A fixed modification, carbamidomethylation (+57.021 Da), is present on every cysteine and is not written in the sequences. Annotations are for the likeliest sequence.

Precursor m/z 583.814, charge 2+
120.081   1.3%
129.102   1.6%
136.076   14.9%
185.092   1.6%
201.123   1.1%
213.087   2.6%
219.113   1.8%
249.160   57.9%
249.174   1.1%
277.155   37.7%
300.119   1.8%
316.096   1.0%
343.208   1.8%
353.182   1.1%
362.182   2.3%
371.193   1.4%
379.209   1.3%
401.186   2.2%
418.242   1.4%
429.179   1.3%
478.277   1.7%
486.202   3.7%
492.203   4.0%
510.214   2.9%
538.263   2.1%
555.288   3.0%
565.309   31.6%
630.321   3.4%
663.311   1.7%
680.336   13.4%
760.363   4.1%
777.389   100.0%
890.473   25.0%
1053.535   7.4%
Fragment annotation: 379.209 = y3 +RGF; 478.277 = y4 +V; 565.309 = y5 +S; 680.336 = y6 +D; 777.389 = y7 +P; 890.473 = y8 +L; 1053.535 = y9 +Y; 277.155 = b2 +IY; 362.182 = y3-NH3; 663.311 = y6-NH3; 760.363 = y7-NH3; 249.160 = a2; 185.092 = internal-PD-CO; 213.087 = internal-PD; 300.119 = internal-PDS; 343.208 = internal-SVR; 555.288 = internal-PDSVR; 120.081 = imm. F; 136.076 = imm. Y
Sequences that fit:
  IYLPDSVRGF, confident, 99%
Modifications: none
Calculated mass: 1165.6132 Da
Protein match: Nematode Specific Peptide family (nsph-3.2, Q17633)

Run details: The sample derives from Caenorhabditis elegans. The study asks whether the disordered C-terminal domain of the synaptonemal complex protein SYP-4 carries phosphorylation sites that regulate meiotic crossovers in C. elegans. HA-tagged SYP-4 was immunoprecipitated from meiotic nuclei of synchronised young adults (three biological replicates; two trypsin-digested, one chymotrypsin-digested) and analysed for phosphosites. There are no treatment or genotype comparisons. The sample: strain: syp-4::ha(ie29); gfp::cosa-1(meIs8); genotype: HA-tagged SYP-4, GFP-tagged COSA-1; material: meiotic nuclei from germline; time: young adult (48 hours after L1); medium: peptone-enriched nematode growth medium with E. coli OP50; treatment: bait: anti-HA antibody (SYP-4::HA); extract: anti-HA immunoprecipitation, in-gel digestion. Protease used: chymotrypsin.